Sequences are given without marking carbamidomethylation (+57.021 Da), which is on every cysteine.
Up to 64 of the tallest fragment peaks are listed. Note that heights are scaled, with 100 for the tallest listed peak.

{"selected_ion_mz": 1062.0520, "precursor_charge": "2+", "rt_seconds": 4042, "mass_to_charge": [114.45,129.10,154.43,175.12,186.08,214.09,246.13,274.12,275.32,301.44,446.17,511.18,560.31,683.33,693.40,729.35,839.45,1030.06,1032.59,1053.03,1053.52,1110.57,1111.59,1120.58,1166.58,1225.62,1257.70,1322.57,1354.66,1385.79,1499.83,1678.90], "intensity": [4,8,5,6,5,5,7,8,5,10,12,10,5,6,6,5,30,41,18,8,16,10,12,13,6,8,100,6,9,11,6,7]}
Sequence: FM[Oxidation]SELNKPGAPYVLSLANR, probability 90%
Mods: oxidation on M2
Theoretical neutral mass: 2122.0881 Da
Precursor mass error: +0.6 ppm
Matched intensity: 54%
Precursor neutral mass: 2122.089 Da
Order not fixed by the main ion series: F1-E4, P8-A10, P11-L14, S15-N18
What each peak is: y1 175.12; y5 560.31; y9 1032.59; y12 1257.70; y13 1385.79; y13²⁺ 693.40; y14 1499.83; b4 511.18; precursor-CH4SO²⁺ 1030.06; precursor-NH3²⁺ 1053.52

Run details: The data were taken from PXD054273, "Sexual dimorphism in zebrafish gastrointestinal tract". Sample species: Danio rerio. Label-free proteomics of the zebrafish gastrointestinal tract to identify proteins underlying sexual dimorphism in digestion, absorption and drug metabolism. Conditions of this sample: material: gastrointestinal tract. Digestion enzyme: trypsin. These are HCD spectra acquired on Q Exactive HF.